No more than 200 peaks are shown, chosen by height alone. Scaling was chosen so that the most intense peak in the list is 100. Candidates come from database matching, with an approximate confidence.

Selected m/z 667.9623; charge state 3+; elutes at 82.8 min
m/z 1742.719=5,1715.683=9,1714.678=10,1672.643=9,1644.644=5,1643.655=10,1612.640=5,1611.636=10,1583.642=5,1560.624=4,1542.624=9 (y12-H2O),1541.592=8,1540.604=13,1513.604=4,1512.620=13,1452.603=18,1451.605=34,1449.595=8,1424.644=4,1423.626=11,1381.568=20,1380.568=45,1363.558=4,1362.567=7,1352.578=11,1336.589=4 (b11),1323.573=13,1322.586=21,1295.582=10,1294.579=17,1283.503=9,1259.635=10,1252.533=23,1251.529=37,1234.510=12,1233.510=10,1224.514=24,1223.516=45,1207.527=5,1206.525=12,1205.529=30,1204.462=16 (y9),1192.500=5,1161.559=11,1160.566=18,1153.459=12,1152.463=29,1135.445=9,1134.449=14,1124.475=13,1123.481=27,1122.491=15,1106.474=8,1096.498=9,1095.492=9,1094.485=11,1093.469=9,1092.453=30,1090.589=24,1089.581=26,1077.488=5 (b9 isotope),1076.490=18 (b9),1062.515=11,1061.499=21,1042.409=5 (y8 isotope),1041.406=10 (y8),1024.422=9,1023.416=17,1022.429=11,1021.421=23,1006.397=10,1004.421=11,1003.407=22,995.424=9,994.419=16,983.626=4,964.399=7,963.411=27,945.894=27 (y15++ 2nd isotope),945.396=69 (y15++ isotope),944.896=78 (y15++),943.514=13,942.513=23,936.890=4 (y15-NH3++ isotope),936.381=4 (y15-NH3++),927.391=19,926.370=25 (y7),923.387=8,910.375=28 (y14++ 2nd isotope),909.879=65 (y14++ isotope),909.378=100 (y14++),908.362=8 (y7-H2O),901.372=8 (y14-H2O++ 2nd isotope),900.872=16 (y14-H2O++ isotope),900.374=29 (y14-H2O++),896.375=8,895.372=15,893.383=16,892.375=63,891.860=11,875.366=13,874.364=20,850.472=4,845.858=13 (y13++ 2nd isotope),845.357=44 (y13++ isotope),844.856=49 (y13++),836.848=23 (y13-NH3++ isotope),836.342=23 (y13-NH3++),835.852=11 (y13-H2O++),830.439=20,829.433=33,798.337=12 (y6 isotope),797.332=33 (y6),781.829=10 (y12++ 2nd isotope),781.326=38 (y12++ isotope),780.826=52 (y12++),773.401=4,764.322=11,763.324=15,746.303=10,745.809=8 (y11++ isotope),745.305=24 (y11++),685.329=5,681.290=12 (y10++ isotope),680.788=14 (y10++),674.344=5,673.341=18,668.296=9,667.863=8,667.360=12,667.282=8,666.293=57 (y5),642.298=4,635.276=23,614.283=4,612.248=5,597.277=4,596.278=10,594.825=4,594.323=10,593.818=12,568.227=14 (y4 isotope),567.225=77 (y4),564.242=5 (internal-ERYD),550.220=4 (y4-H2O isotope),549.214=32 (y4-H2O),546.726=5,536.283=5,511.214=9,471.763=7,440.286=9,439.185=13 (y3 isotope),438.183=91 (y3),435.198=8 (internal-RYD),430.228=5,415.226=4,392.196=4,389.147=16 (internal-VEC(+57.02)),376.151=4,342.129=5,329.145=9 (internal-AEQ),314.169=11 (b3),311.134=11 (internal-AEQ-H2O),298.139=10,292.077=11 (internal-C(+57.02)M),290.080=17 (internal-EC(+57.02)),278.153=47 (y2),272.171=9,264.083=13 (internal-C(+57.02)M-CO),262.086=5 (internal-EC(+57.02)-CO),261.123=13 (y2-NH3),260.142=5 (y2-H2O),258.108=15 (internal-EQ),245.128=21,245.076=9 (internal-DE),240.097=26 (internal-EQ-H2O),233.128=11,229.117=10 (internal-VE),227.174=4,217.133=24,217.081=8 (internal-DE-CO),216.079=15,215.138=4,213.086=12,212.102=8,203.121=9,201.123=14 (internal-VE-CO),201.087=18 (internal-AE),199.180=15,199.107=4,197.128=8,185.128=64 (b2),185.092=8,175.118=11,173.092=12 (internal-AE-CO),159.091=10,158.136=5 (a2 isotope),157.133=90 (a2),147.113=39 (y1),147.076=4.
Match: LAEQAERYDEMVEC(+57.02)MK
Confidence: 0.99
Modified residues: carbamidomethylation on C14; Formula: C82H132N22O30S3; Monoisotopic mass: 2000.8642 Da; Mass error: +0.4 ppm; Explained intensity: 49%; Backbone bonds with an ion: 15 of 15; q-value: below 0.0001; Protein: 14-3-3 protein epsilon (MEDL_53474, A0A8S3UF93); Organism: Mytilus edulis; Neutral mass: 2000.865 Da

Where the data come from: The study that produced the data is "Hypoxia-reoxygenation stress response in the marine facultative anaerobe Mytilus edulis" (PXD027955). The sample under study is from Mytilus edulis. Sample details: material: digestive gland mitochondria; extract: phosphoprotein enrichment; treatment: hypoxia-reoxygenation (10 min anoxia, 15 min reoxygenation). Enzyme used for proteolysis: trypsin. The measurements were made on Q Exactive.